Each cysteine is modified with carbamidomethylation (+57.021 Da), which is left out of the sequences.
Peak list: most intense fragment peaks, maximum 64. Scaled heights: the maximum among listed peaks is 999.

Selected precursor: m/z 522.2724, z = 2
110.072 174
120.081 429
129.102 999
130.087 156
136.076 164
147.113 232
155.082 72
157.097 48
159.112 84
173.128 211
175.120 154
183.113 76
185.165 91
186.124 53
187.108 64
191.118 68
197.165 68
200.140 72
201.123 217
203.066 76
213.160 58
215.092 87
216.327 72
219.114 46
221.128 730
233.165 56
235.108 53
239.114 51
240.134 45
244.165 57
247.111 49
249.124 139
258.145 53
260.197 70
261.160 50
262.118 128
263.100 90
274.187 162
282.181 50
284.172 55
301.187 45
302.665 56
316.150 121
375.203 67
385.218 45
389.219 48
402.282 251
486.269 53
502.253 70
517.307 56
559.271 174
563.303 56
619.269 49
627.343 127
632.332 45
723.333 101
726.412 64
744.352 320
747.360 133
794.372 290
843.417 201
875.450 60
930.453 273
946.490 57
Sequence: ISVGQGPEEK (very high)
Mods: none | Calculated monoisotopic mass: 1042.5295 Da | Matched intensity: 36% | Protein match: Formate--tetrahydrofolate ligase (LOC100821958, I1IQK7) | Residues: 331-340 | Species: Brachypodium distachyon | Residues the ladder does not order: G4-Q5, P7-E9
Identified fragments:
110.072 174 n/a
120.081 429 n/a
129.102 999 y1-18
130.087 156 y1-17
136.076 164 n/a
147.113 232 y1
155.082 72 n/a
157.097 48 n/a
159.112 84 n/a
173.128 211 a2
175.120 154 n/a
183.113 76 b2-18
185.165 91 n/a
186.124 53 n/a
187.108 64 n/a
191.118 68 n/a
197.165 68 n/a
200.140 72 n/a
201.123 217 b2
203.066 76 n/a
213.160 58 n/a
215.092 87 n/a
216.327 72 n/a
219.114 46 n/a
221.128 730 n/a
233.165 56 n/a
235.108 53 n/a
239.114 51 n/a
240.134 45 n/a
244.165 57 n/a
247.111 49 n/a
249.124 139 n/a
258.145 53 y2-18
260.197 70 n/a
261.160 50 n/a
262.118 128 n/a
263.100 90 n/a
274.187 162 n/a
282.181 50 b3-18
284.172 55 n/a
301.187 45 n/a
302.665 56 n/a
316.150 121 n/a
375.203 67 n/a
385.218 45 n/a
389.219 48 n/a
402.282 251 n/a
486.269 53 n/a
502.253 70 y4
517.307 56 n/a
559.271 174 y5
563.303 56 n/a
619.269 49 n/a
627.343 127 n/a
632.332 45 n/a
723.333 101 n/a
726.412 64 n/a
744.352 320 y7
747.360 133 n/a
794.372 290 n/a
843.417 201 y8
875.450 60 n/a
930.453 273 y9
946.490 57 n/a

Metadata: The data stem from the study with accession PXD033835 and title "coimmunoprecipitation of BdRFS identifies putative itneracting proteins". Sample from Brachypodium distachyon. Co-IP eluates run briefly on 12.5% SDS-PAGE, excised as single band, reduced, alkylated, in-gel trypsin digested; nanoLC on C18 PepMap 25 cm, 30 min gradient; Q Exactive HF-X top-15 DDA with HCD. The sample: material: leaf; health: healthy; extract: co-immunoprecipitation eluate, in-gel trypsin digest. Protease: trypsin. Fragmentation method: HCD.